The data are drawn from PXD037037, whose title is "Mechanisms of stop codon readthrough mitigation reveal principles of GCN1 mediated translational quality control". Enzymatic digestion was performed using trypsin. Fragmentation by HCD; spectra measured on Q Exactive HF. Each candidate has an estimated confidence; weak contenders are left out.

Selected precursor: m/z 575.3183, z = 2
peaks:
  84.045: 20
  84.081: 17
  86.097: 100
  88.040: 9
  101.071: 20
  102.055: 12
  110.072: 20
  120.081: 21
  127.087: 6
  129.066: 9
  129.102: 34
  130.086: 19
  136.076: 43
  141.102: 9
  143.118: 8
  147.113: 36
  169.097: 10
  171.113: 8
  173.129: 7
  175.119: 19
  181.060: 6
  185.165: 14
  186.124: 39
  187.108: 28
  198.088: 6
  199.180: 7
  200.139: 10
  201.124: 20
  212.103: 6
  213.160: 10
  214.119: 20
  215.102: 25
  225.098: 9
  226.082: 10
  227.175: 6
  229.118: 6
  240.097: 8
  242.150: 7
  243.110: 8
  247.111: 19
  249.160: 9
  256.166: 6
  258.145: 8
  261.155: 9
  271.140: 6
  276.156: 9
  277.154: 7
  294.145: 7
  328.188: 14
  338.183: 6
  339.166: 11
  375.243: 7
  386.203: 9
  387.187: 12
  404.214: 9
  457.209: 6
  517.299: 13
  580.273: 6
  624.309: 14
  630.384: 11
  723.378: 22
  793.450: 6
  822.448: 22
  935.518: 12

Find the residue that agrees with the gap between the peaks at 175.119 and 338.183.
Between the peaks lies a gap of 163.064, matching tyrosine (Y), for which the residue mass is 163.063.

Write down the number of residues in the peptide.
The peptide is 10 residues long.

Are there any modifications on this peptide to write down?
No, nothing to report.

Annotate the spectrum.
175.12: y1 +R | 338.18: y2 +Y | 624.31: y5 +TAN | 723.38: y6 +V | 822.45: y7 +V | 215.10: b2 +DV | 328.19: b3 +I | 88.04: a1 | 187.11: a2 | 386.20: int VTAN | 86.10: Imm-L/I | 136.08: Imm-Y

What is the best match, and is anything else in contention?
1) DVIVVTANYR (0.95)
Probably mixed in: QNLYLLQEK/2 at m/z 574.82, with 147.11: y1 | 243.11: b2 | 276.16: y2 | 404.21: y3 | 517.30: y4 | 630.38: y5 | 793.45: y6